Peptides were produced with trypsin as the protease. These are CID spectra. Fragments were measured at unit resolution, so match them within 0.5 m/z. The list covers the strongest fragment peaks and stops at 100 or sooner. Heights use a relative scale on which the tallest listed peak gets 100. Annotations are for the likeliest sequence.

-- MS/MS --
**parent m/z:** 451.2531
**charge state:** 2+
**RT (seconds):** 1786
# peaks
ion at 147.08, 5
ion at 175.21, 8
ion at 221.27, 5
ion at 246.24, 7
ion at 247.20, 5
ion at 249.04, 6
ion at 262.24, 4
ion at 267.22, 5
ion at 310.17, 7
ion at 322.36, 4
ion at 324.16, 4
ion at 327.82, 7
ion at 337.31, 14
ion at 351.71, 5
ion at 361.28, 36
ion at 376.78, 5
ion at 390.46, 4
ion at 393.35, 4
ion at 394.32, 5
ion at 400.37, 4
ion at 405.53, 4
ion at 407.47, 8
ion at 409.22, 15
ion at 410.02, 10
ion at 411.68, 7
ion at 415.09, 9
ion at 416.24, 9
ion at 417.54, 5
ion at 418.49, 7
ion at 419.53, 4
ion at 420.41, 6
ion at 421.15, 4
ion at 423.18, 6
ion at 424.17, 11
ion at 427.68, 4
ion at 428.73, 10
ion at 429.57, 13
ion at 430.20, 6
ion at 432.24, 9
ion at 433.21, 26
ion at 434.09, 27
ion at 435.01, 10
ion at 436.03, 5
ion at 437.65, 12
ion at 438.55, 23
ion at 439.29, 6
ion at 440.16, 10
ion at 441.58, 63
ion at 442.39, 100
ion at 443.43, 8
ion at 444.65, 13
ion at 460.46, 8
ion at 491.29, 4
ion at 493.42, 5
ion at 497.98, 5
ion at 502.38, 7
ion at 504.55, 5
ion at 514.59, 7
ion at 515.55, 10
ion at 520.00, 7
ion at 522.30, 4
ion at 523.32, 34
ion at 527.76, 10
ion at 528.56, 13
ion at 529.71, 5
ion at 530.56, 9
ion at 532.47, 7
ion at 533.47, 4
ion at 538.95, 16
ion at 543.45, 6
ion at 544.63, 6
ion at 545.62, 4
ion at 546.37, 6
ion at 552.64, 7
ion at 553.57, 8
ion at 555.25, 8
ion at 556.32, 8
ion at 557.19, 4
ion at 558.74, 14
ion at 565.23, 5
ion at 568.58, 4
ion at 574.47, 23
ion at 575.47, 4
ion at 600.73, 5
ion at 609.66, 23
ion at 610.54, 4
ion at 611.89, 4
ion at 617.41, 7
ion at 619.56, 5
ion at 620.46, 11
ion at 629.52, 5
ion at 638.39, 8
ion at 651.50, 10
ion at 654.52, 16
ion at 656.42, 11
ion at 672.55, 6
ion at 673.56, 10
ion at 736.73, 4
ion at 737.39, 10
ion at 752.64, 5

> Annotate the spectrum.
246.24 [y2]; 361.28 [y3]; 460.46 [y4]; 574.47 [y5]; 673.56 [y6]; 337.31 [y6 2+]; 656.42 [b6]; 523.32 [b5-H2O]; 638.39 [b6-H2O]; 575.47 [y5 isotope]

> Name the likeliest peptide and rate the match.
EVVNVDVK
How sure: almost certain, 99%

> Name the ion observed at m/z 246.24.
The identity of the m/z 246.24 peak is y2: the last 2 residues (VK), charge 1+.

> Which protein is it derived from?
UDP-glucose:glycoprotein glucosyltransferase 1 (A0A8W8IXA6), residues 993 to 1000; number of other genes with the same peptide: 1.

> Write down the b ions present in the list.
b6.